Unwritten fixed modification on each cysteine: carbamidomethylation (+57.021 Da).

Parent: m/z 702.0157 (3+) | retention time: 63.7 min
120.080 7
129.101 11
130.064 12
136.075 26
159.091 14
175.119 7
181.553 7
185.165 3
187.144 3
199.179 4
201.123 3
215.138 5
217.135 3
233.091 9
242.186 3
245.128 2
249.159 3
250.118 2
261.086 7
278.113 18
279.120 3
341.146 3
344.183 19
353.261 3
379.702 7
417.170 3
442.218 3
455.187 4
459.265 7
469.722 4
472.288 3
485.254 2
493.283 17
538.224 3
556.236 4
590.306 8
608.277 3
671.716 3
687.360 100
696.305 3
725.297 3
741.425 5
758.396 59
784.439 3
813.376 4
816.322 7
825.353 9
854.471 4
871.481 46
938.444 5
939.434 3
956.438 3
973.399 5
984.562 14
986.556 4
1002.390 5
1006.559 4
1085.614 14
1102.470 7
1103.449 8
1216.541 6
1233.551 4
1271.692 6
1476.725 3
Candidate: YNPENNTWTLIAPMNVAR, 99%
Modified residues: none
Elemental formula: C93H142N26O28S
Calculated mass: 2103.0208 Da
Precursor mass error: +2.1 ppm
Bond coverage: 10 of 17
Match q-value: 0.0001
Species: Homo sapiens
Identified fragments:
136.075  immonium Y
159.091  immonium W
175.119  y(1)
187.144  int TL-CO
215.138  int TL
250.118  a(2)
261.086  b(2)-NH3
278.113  b(2)
341.146  int NPE
344.183  y(6)++
379.702  y(7)++
455.187  int NPEN
459.265  y(4)
556.236  int PENNT
590.306  y(5)
687.360  y(6)
758.396  y(7)
816.322  b(7)-NH3
871.481  y(8)
984.562  y(9)
1002.390  b(8)-NH3
1085.614  y(10)
1103.449  b(9)-NH3
1233.551  b(10)
1271.692  y(11)

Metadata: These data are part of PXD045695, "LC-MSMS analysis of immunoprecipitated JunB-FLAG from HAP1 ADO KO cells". Sampled organism(s): Homo sapiens. Flag-Trap immunoprecipitation of JUNB-FLAG, on-bead reduction (DTT), alkylation (chloroacetamide), overnight Arg-C digestion, C18 desalting; nanoLC (Ultimate 3000, EASY-spray) coupled to Orbitrap Eclipse, label-free DDA. Experimental condition: strain: HAP1; material: cells; genotype: ADO knockout, transfected with JUNB-FLAG plasmid; health: chronic myelogenous leukemia derived cell line; treatment: non-targeting control siRNA; dose: 25 nM siRNA; medium: IMDM; extract: JUNB-FLAG immunoprecipitation (Flag-Trap), Arg-C digest. Acquisition: HCD on Orbitrap Eclipse.